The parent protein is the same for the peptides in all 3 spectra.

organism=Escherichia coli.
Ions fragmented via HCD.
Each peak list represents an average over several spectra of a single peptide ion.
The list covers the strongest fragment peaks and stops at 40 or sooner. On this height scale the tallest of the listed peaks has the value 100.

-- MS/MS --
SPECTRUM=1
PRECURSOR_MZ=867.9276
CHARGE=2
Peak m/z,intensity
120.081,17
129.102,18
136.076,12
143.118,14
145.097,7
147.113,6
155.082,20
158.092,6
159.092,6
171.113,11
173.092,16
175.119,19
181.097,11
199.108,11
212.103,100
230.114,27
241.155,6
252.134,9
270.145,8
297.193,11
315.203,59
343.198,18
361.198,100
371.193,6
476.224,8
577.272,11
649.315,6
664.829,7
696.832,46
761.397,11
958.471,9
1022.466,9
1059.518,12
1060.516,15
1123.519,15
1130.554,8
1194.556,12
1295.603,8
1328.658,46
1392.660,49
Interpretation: ATGLPTATNM[Oxidation]IATDWR
Chance of being right: 99%
Alternatives: none
Assignments: y1 175.12, y2 361.20, y3 476.22, y4 577.27, y6 761.40, y8 1022.47, y9 1123.52, y10 1194.56, y11 1295.60, y12 1392.66, y12^2+ 696.83, b2 173.09, b3 230.11, b4 343.20, y1-NH3 158.09, y8-CH4SO 958.47, y9-CH4SO 1059.52, y10-CH4SO 1130.55, y12-CH4SO 1328.66, y12-CH4SO^2+ 664.83, b2-H2O 155.08, b3-H2O 212.10, a2 145.10, a4 315.20, internal GL-CO 143.12, internal GL 171.11, internal PT-H2O 181.10, internal PT 199.11, internal PTA-H2O 252.13, internal PTA 270.15, internal PTAT 371.19, Imm-W 159.09, y9-CH4SO isotope 1060.52

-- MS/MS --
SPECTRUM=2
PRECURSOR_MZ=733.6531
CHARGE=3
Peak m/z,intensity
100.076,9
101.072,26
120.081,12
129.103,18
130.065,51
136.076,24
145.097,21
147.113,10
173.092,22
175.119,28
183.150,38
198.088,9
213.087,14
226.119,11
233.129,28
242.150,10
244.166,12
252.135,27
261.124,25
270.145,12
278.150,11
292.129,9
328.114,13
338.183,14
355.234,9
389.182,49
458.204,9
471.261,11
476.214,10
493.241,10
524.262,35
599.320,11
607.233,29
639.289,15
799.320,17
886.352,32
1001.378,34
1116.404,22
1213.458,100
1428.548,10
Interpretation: ATPLPYQSQPDDSC[Carbamidomethyl]DWYR
Chance of being right: 99%
Alternatives: none
Assignments: y1 175.12, y2 338.18, y3 524.26, y4 639.29, y5 799.32, y6 886.35, y7 1001.38, y8 1116.40, y9 1213.46, y9^2+ 607.23, y11 1428.55, b2 173.09, b3 270.15, b3-H2O 252.14, a2 145.10, a3 242.15, internal PD 213.09, internal QP 226.12, internal PY-CO 233.13, internal PY 261.12, internal YQ 292.13, internal PDD 328.11, internal PYQ 389.18, internal PLPY 471.26, internal PYQS 476.21, internal PLPYQ 599.32, Imm-Q 101.07, Imm-Y 136.08

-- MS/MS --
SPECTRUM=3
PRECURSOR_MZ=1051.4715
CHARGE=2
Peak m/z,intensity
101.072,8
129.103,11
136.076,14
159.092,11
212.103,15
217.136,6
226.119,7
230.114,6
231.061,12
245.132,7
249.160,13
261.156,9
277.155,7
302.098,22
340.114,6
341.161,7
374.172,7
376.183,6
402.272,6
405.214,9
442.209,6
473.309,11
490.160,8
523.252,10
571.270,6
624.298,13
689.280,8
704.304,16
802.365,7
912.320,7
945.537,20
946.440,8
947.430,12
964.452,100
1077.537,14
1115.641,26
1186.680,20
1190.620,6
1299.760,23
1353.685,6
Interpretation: DDAMGMQYLIPGWTFDNK
Chance of being right: 99%
Alternatives: none
Assignments: y2 261.16, y3 376.18, y4 523.25, y5 624.30, y8 964.45, y9 1077.54, y10 1190.62, y11 1353.69, b2 231.06, b3 302.10, b5 490.16, b8 912.32, y1-H2O 129.10, y8-H2O 946.44, y8-NH3 947.43, internal YL-CO 249.16, internal YL 277.16, internal PGW 341.16, internal QYL 405.21, internal PGWT 442.21, internal PGWTFD 704.30, Imm-Q 101.07, Imm-Y 136.08, Imm-W 159.09

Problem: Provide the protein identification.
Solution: Glucarate dehydratase (gudD, P0AES2).

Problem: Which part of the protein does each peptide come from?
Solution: ATPLPYQSQPDDSCDWYR (159-176), ATGLPTATNMIATDWR (281-296), DDAMGMQYLIPGWTFDNK (423-440).

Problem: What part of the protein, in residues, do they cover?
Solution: 52 of 446 residues (12%).